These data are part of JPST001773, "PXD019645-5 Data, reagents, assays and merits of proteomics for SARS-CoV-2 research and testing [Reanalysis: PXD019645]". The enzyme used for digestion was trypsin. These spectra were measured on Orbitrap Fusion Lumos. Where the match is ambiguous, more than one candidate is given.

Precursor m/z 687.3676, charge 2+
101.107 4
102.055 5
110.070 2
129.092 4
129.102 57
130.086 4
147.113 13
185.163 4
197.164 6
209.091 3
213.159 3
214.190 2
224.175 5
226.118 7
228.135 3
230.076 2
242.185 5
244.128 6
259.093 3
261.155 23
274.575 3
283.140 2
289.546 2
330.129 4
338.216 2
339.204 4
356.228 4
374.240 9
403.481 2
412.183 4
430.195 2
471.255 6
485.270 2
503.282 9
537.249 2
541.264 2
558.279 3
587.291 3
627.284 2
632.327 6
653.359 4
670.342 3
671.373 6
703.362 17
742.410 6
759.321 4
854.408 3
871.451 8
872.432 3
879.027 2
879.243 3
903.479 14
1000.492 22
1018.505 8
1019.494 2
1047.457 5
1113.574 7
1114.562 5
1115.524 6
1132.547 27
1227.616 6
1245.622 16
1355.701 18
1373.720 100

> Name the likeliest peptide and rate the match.
#1 KLNDSIAEELNK - almost certain, 99%

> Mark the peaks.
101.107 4 a1
102.055 5 E immonium
110.070 2 none
129.092 4 none
129.102 57 y1-H2O
130.086 4 y1-NH3
147.113 13 y1
185.163 4 none
197.164 6 none
209.091 3 none
213.159 3 none
214.190 2 a2
224.175 5 b2-H2O
226.118 7 none
228.135 3 LN internal
230.076 2 ND internal
242.185 5 b2
244.128 6 y2-NH3
259.093 3 EE internal
261.155 23 y2
274.575 3 none
283.140 2 none
289.546 2 none
330.129 4 AEE internal
338.216 2 b3-H2O
339.204 4 b3-NH3
356.228 4 b3
374.240 9 y3
403.481 2 none
412.183 4 none
430.195 2 LNDS internal
471.255 6 b4
485.270 2 y4-H2O
503.282 9 y4
537.249 2 none
541.264 2 b5-NH3
558.279 3 b5
587.291 3 none
627.284 2 none
632.327 6 y5
653.359 4 b6-H2O
670.342 3 none
671.373 6 b6
703.362 17 y6
742.410 6 b7
759.321 4 none
854.408 3 none
871.451 8 b8
872.432 3 none
879.027 2 none
879.243 3 none
903.479 14 y8
1000.492 22 b9
1018.505 8 y9
1019.494 2 none
1047.457 5 none
1113.574 7 b10
1114.562 5 none
1115.524 6 y10-NH3
1132.547 27 y10
1227.616 6 b11
1245.622 16 y11
1355.701 18 none
1373.720 100 prec

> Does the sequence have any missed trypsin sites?
Cleavage was missed after K1, for a total of 1.

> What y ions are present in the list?
y1, y2, y3, y4, y5, y6, y8, y9, y10 and y11.

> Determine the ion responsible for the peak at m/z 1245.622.
The peak at m/z 1245.622 comes from y11, that is, the last 11 residues (LNDSIAEELNK), charge 1+.